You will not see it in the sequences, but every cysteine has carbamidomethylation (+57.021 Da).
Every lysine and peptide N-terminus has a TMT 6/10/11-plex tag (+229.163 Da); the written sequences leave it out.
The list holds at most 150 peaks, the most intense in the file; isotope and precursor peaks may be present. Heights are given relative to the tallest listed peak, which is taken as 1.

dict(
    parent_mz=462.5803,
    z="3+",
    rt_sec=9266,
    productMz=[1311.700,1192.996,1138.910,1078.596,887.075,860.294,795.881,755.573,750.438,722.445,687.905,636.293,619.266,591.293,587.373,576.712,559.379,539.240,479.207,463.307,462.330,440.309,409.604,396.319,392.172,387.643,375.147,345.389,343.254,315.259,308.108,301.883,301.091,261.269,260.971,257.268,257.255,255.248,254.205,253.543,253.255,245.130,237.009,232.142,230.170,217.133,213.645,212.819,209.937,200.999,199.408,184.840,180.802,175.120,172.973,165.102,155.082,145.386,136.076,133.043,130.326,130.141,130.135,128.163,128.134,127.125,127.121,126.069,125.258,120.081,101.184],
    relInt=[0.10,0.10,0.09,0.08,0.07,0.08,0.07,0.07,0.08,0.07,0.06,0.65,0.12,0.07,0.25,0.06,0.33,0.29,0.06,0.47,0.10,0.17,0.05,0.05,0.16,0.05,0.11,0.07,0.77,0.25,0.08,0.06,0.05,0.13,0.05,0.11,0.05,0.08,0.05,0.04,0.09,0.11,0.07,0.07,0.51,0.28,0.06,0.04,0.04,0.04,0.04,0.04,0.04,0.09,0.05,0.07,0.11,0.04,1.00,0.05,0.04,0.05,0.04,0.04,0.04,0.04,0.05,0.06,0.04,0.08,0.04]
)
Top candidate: LPFYPFCGR
ID confidence: 99%
Modified residues: only the fixed ones
Calculated mass: 1384.7165 Da
Error: +1.9 ppm
Intensity explained: 64%
Backbone bonds with an ion: 8 of 8
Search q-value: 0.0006
Source protein: Vitellogenin (MGAL_10B083961, A0A8B6F3S5)
Location: 1085-1093
Annotation: 175.120 = y(1) +R; 232.142 = y(2) +G; 392.172 = y(3) +C; 539.240 = y(4) +F; 636.293 = y(5) +P; 343.254 = b(1) +L; 440.309 = b(2) +P; 587.373 = b(3) +F; 750.438 = b(4) +Y; 375.147 = y(3)-NH3; 619.266 = y(5)-NH3; 315.259 = a(1); 559.379 = a(3); 722.445 = a(4); 217.133 = int PF-CO; 245.130 = int PF; 308.108 = int FC; 120.081 = imm F; 133.043 = imm C(cam); 136.076 = imm Y; 230.170 = tag ion; 127.121 = reporter ion; 127.125 = reporter ion; 128.134 = reporter ion; 130.135 = reporter ion; 130.141 = reporter ion

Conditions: The sample was prepared from Mytilus galloprovincialis. Conditions of this sample: material: oocytes; multiplexed conditions: seawater control, DMSO 1.5 M, ethylene glycol 1.5 M, each cryoprotectant with flash freezing or monitored slow freezing; fraction: 8. Proteolysis was carried out with trypsin. What were the spectra measured on? LTQ Orbitrap Elite.